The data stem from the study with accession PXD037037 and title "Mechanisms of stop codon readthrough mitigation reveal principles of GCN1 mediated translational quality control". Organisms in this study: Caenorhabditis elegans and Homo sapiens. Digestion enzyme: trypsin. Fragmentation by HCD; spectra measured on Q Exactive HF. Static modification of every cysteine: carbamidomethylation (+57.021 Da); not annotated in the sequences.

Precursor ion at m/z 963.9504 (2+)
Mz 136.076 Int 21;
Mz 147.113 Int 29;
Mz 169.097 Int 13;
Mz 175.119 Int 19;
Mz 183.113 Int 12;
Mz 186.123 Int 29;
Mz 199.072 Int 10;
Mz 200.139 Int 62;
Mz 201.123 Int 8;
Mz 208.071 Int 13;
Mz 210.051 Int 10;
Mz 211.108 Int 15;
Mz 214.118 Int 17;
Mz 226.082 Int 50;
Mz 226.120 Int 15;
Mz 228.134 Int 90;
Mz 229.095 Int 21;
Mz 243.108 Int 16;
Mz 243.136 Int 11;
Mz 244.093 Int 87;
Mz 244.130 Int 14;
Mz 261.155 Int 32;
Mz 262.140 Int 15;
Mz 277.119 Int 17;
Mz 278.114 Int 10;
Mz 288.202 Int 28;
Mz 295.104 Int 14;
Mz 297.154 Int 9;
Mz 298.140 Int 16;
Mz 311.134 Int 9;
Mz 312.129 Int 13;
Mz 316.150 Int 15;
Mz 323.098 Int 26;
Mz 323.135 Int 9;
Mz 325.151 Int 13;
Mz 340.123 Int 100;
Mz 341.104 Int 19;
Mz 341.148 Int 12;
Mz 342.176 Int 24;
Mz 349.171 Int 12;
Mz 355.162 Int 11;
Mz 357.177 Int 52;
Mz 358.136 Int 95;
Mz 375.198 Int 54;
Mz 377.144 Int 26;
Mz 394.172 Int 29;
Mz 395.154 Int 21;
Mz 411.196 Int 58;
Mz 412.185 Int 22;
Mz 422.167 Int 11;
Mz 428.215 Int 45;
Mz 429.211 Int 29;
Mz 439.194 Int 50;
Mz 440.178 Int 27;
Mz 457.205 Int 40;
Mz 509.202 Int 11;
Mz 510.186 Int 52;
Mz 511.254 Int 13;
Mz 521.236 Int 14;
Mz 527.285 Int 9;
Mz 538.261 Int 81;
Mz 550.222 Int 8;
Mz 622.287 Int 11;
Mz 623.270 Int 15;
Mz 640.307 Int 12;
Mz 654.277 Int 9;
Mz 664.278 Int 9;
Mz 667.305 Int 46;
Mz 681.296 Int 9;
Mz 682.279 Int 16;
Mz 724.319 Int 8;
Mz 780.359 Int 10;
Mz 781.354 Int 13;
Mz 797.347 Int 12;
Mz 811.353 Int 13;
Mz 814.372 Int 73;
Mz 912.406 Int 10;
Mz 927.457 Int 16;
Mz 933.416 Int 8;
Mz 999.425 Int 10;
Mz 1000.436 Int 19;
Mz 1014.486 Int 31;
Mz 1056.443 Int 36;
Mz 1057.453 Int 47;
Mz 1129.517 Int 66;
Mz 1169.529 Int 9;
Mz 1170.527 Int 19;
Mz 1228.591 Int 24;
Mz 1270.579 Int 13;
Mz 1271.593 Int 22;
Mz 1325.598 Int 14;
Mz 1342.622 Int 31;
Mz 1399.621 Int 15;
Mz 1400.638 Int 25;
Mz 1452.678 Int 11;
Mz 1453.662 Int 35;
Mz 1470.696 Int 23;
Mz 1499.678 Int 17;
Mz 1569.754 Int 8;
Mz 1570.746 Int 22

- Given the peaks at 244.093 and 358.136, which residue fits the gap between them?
  A difference of 114.043 is observed; it matches asparagine (N), residue mass 114.043.

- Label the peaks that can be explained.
  147.11 -> y1+ +K; 261.16 -> y2+ +N; 375.20 -> y3+ +N; 538.26 -> y4+ +Y; 667.31 -> y5+ +E; 814.37 -> y6+ +F; 927.46 -> y7+ +I; 1014.49 -> y8+ +S; 1129.52 -> y9+ +D; 1228.59 -> y10+ +V; 1342.62 -> y11+ +N; 1470.70 -> y12+ +Q; 1569.75 -> y13+ +V; 244.09 -> b2+ +EN; 358.14 -> b3+ +N; 457.21 -> b4+ +V; 1000.44 -> b9+; 244.13 -> y2-NH3+; 521.24 -> y4-NH3+; 797.35 -> y6-NH3+; 1325.60 -> y11-NH3+; 1452.68 -> y12-H2O+; 1453.66 -> y12-NH3+; 226.08 -> b2-H2O+; 340.12 -> b3-H2O+; 439.19 -> b4-H2O+; 440.18 -> b4-NH3+; 681.30 -> b6-H2O+; 682.28 -> b6-NH3+; 780.36 -> b7-H2O+; 781.35 -> b7-NH3+; 429.21 -> a4+; 183.11 -> int(SI-H2O); 186.12 -> int(NV-CO); 200.14 -> int(VQ-CO); 201.12 -> int(SI); 214.12 -> int(NV); 228.13 -> int(VQ); 229.10 -> int(NN); 243.11 -> int(QN); 277.12 -> int(FE); 278.11 -> int(YN); 298.14 -> int(DSI-H2O); 316.15 -> int(DSI); 342.18 -> int(NVQ); 136.08 -> immonium Y

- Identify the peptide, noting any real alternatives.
  ENNVQNVDSIFEYNNK 0.99